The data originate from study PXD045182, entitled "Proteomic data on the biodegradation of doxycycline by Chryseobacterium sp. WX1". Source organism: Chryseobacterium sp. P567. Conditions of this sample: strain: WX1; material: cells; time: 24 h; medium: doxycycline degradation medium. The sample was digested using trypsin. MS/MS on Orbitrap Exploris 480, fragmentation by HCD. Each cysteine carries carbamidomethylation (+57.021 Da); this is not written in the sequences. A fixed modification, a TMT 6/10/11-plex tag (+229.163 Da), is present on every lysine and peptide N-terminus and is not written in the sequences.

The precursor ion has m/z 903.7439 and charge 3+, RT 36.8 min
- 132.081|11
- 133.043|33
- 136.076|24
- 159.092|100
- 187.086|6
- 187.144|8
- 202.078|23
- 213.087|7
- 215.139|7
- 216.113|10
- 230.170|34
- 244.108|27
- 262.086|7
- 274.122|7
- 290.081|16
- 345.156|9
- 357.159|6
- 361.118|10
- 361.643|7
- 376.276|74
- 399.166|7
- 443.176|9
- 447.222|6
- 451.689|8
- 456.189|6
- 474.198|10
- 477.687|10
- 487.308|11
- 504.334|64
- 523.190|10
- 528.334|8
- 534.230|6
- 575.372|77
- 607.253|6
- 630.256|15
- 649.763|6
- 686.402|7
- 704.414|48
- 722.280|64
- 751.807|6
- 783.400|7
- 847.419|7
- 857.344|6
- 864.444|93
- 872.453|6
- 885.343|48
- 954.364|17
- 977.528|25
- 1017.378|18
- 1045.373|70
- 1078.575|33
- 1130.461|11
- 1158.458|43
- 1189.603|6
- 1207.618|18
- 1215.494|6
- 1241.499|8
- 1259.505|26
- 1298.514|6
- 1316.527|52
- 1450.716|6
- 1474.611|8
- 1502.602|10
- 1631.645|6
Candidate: GCCDYCITGWETLCEAQK
Posterior probability: 0.99
Modifications: only the fixed ones
Elemental formula: C108[13C]8H179N27[15N]2O37S4
Theoretical neutral mass: 2708.2109 Da
Neutral mass: 2708.210 Da
Specificity: one end was not made by the enzyme
Fragment annotation: {"159.092": "immonium W", "864.444": "y(5)", "575.372": "y(3)", "376.276": "y(1)", "1045.373": "b(6)", "722.280": "b(4)", "504.334": "y(2)", "1316.527": "b(9)", "704.414": "y(4)", "885.343": "b(5)", "1158.458": "b(7)", "230.170": "intact tag", "1078.575": "y(7)", "133.043": "immonium C(cam)", "244.108": "GW internal", "1259.505": "b(8)", "977.528": "y(6)", "136.076": "immonium Y", "1017.378": "a(6)", "1207.618": "y(8)", "290.081": "CE internal", "487.308": "y(2)-17", "1130.461": "a(7)", "1502.602": "b(10)", "474.198": "TGWE internal", "216.113": "GW-28 internal", "361.118": "CEA internal", "345.156": "TGW internal", "187.144": "IT-28 internal", "1241.499": "b(8)-18", "1474.611": "a(10)", "274.122": "CI internal", "262.086": "CE-28 internal", "847.419": "y(5)-17", "686.402": "y(4)-18", "215.139": "IT internal", "447.222": "b(2)", "1298.514": "b(9)-18", "607.253": "b(3)", "1450.716": "y(10)", "1189.603": "y(8)-18", "1631.645": "b(11)", "857.344": "a(5)"}